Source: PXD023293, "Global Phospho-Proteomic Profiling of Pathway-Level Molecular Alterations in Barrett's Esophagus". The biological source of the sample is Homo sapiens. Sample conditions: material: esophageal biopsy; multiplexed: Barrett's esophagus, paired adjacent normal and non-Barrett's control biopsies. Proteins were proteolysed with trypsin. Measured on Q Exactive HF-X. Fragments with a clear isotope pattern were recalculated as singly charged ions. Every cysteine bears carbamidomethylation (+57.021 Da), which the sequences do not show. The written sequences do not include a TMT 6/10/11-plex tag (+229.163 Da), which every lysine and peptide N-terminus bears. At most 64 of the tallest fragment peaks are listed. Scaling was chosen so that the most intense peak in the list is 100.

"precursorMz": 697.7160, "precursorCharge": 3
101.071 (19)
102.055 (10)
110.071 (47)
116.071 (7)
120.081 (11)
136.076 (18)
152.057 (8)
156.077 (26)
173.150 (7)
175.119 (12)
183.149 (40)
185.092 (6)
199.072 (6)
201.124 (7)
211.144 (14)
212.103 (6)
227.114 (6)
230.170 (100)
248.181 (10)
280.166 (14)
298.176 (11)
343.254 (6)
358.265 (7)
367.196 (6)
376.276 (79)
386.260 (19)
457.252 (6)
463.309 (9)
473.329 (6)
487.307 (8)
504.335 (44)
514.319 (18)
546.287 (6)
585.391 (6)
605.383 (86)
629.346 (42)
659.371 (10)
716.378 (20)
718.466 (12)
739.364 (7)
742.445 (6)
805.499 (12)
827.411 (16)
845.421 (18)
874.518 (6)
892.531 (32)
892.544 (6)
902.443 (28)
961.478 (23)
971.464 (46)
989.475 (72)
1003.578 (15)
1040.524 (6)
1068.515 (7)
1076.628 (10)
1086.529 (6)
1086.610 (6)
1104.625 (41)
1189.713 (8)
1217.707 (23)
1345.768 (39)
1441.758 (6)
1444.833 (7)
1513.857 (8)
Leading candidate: GVQDSEGSPISSLTQK, probability 0.99
Mods: only the fixed ones; Formula: C83[13C]8H153N21[15N]2O32; Calculated mass: 2090.1261 Da; Protein: Beta/gamma crystallin domain-containing protein 2 (CRYBG2, Q8N1P7); Protein positions: 681-696; Taxon: Homo sapiens; Measured neutral mass: 2090.126 Da; Order taken from the database: G1-V2
Fragment ions: [(101.071, "imm(Q)"), (102.055, "imm(E)"), (183.149, "int. PI-CO"), (185.092, "int. SP"), (201.124, "int. IS"), (211.144, "int. PI"), (230.170, "intact tag"), (280.166, "int. SPI-H2O"), (298.176, "int. SPI"), (358.265, "a2"), (376.276, "y1"), (386.260, "b2"), (487.307, "y2-NH3"), (504.335, "y2"), (514.319, "b3"), (605.383, "y3"), (629.346, "b4"), (716.378, "b5"), (718.466, "y4"), (805.499, "y5"), (827.411, "b6-H2O"), (845.421, "b6"), (874.518, "y6-H2O"), (892.531, "y6"), (902.443, "b7"), (961.478, "a8"), (971.464, "b8-H2O"), (989.475, "b8"), (1068.515, "b9-H2O"), (1086.529, "b9")]